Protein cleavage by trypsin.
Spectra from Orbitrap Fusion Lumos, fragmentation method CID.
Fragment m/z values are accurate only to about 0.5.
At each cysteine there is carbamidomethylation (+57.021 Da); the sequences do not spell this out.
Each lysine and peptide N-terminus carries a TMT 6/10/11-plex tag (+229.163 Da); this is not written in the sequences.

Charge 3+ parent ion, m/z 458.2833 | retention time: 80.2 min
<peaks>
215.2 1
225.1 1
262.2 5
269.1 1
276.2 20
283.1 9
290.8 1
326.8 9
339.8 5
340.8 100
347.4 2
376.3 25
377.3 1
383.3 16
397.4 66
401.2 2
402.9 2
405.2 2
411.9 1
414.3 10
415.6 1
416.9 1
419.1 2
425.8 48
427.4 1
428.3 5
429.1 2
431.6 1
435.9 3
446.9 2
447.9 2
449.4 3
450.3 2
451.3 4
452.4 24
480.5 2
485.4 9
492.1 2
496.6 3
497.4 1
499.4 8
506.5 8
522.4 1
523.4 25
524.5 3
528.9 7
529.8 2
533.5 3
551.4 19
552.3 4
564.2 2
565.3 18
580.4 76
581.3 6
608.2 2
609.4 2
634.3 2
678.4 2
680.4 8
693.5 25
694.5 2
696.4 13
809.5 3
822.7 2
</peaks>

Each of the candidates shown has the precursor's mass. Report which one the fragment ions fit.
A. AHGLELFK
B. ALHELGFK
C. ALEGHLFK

Choice B, ALHELGFK. Matched ions (b and y): 7 for A, 18 for B and 8 for C.

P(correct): 0.99
Marked peaks:
mz,ion
376.3,y1
523.4,y2
262.2,y2^2
580.4,y3
693.5,y4
347.4,y4^2
414.3,b2
551.4,b3
276.2,b3^2
680.4,b4
340.8,b4^2
397.4,b5^2
425.8,b6^2
499.4,b7^2
452.4,parent-18^3
377.3,y1 13C
524.5,y2 13C
552.3,b3 13C
581.3,y3 13C
694.5,y4 13C